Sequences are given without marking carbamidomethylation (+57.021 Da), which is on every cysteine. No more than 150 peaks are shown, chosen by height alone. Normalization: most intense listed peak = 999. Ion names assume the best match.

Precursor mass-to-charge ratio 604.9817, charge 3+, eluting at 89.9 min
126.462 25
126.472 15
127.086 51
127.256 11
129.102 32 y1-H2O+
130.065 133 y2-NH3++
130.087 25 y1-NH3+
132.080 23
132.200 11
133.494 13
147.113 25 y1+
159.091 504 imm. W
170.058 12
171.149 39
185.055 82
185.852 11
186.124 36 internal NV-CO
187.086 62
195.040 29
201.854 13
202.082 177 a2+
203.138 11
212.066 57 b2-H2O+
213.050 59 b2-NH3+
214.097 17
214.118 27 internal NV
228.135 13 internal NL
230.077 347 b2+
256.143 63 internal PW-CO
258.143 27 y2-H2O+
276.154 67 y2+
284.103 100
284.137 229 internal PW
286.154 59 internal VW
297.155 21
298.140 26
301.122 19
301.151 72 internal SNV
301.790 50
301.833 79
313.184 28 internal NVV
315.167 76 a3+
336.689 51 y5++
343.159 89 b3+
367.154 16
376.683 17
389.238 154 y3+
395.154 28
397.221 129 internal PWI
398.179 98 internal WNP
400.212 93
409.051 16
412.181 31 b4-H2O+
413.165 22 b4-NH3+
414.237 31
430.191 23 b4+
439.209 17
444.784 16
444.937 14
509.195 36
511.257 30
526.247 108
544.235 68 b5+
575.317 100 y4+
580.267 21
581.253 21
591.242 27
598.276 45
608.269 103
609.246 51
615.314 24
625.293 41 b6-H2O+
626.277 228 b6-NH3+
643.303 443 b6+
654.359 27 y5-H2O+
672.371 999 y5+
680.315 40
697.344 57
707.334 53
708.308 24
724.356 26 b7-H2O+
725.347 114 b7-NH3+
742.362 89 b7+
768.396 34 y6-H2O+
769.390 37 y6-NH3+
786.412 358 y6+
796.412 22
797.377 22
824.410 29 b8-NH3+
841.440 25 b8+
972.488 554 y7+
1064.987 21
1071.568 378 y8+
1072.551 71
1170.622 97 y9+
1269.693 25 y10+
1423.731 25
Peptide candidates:
1. DNLSNVVVWNPWIEK | 0.99
Formula: C84H125N21O24; Intensity explained: 78%; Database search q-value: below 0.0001; From protein: Glucose-6-phosphate 1-epimerase (SMACR_04833, A0A8S8ZRA4); Position in protein: 283-297; Species: Sordaria macrospora; Measured neutral mass: 1811.923 Da

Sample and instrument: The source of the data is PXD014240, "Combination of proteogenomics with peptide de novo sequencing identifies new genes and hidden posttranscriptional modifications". Taxon: Sordaria macrospora. Sample conditions: strain: R19027 (wild type); genotype: wild type; genome: PRJNA391581; material: mycelium; time: 7 days; medium: BMM liquid medium; method: trypsin digestion, pH 8. Digested with trypsin.